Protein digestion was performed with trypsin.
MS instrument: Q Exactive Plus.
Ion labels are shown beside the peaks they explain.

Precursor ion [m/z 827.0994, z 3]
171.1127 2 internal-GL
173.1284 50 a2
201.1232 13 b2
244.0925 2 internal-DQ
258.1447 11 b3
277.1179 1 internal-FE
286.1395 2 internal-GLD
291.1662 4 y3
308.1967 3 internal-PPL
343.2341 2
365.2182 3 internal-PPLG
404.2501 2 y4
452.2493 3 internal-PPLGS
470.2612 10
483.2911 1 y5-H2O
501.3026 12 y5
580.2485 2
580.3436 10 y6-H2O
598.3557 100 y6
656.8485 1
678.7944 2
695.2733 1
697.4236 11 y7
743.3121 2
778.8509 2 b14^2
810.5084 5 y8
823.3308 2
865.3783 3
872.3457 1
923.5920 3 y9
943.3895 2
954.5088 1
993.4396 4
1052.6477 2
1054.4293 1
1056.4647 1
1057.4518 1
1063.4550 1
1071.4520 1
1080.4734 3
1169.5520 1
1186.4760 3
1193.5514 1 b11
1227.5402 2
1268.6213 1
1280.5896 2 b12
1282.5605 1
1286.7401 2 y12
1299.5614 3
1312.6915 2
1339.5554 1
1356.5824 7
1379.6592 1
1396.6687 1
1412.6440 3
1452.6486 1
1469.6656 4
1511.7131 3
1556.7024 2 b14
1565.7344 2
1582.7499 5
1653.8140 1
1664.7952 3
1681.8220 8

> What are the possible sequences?
TVGLDQAENHQSFEILVPPLGSK
Match confidence: 0.99

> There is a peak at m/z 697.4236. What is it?
Identity of m/z 697.4236: y7 - the last 7 residues (VPPLGSK), charge 1+.

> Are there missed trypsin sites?
Missed cleavages: none.